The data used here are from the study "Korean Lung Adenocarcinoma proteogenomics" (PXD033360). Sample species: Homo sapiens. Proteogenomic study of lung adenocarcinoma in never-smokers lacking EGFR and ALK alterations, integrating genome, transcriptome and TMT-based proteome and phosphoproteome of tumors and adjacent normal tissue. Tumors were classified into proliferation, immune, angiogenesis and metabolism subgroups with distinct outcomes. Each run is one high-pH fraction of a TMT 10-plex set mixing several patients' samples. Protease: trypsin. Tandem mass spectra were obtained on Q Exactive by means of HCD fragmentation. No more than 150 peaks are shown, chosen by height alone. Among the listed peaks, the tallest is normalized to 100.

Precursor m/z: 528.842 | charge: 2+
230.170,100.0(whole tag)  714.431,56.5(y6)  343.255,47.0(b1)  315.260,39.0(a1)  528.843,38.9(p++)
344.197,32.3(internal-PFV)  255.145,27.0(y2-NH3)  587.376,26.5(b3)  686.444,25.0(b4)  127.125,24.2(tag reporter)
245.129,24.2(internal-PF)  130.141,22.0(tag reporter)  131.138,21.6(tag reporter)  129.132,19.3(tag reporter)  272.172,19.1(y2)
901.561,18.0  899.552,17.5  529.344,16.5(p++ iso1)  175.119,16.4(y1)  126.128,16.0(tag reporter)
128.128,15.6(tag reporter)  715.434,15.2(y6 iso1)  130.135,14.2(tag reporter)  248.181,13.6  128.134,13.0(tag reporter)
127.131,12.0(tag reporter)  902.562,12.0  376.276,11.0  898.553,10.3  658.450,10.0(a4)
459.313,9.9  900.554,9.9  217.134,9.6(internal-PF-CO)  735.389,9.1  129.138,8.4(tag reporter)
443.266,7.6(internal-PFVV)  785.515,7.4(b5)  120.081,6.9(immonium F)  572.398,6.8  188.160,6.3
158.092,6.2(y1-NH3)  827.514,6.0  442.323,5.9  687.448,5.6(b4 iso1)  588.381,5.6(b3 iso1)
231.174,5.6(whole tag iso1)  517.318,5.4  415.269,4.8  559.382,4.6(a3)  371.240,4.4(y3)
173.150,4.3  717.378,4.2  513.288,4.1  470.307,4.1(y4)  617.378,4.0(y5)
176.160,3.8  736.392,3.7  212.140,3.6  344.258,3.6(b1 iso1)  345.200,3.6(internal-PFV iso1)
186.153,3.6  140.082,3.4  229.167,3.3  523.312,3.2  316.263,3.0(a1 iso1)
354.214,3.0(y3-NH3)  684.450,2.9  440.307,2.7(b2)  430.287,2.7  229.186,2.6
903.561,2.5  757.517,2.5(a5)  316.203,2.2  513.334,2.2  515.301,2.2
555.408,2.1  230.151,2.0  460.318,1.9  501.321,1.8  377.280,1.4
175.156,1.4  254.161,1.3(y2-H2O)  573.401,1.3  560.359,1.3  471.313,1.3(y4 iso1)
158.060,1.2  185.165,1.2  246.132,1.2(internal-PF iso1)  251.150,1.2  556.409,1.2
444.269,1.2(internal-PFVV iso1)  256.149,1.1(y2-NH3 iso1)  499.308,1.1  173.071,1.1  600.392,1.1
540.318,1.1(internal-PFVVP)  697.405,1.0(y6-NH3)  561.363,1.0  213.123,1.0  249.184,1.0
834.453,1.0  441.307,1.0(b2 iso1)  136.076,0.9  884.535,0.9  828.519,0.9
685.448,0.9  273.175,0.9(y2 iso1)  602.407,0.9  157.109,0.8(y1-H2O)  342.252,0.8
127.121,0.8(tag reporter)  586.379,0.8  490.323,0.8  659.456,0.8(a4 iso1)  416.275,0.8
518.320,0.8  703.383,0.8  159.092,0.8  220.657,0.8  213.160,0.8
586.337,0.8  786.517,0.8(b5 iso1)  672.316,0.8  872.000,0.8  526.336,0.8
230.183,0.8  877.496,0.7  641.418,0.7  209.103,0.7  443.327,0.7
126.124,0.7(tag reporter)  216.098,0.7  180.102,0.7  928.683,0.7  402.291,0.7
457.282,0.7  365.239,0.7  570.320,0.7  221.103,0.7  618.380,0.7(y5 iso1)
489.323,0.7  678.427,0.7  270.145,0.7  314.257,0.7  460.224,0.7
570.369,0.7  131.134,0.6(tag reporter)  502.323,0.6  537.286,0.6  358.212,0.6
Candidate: [TMT6plex]-LPFVVPR - 0.99
Modifications: a TMT 6/10/11-plex tag on the N-terminus
Formula: C49[13C]4H86N11[15N]O10
Calculated monoisotopic mass: 1055.6694 Da
Intensity explained: 75%
Backbone bonds with an ion: 6 of 6
Source protein: Myosin-9 (MYH9, P35579)
Position in protein: 1926-1932
Observed mass: 1055.669 Da
Cleavage: one end was not made by the enzyme